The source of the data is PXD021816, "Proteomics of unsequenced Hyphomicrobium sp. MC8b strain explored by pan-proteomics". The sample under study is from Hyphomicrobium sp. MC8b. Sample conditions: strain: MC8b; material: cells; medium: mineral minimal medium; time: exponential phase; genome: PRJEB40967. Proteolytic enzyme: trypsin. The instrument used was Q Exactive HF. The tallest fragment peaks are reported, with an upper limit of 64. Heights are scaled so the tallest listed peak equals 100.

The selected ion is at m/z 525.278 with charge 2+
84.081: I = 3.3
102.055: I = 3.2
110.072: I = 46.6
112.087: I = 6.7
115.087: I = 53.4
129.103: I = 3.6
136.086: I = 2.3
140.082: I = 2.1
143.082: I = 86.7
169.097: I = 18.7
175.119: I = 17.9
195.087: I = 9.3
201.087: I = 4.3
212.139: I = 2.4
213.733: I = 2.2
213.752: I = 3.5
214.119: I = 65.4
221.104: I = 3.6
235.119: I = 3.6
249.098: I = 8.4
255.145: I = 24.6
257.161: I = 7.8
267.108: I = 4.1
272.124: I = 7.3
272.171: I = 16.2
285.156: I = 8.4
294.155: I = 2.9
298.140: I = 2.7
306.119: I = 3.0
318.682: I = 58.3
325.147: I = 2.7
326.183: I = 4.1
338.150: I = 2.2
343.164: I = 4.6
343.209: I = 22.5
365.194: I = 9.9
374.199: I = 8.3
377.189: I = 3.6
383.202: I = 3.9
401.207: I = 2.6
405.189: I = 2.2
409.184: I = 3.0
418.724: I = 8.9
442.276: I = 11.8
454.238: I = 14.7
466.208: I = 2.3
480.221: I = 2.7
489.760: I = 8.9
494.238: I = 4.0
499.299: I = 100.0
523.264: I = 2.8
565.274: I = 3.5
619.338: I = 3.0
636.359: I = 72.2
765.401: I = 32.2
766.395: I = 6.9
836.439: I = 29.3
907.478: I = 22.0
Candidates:
- AAAAEHGVAPR | 99%
Elemental formula: C44H72N16O14
Theoretical neutral mass: 1048.5414 Da
Share of listed intensity explained: 92%
Bond coverage: 10 of 10
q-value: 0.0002
Stretches of unproven order: none
Peak assignments:
y1 175.119
y2 272.171
y3 343.209
y4 442.276
y5 499.299
y6 636.359
y6++ 318.682
y7 765.401
y7++ 383.202
y8 836.439
y8++ 418.724
y9 907.478
y9++ 454.238
y10++ 489.760
b2 143.082
b3 214.119
b4 285.156
y2-NH3 255.145
y3-NH3 326.183
y7-H2O++ 374.199
a2 115.087
a4 257.161
internal AP 169.097
internal HG 195.087
internal AE 201.087
internal EH-H2O 249.098
internal EH 267.108
internal AAE 272.124
internal HGV 294.155
internal AAAE 343.164
internal HGVA 365.194
internal AAEH 409.184
immonium E 102.055
immonium H 110.072
immonium R-NH3 112.087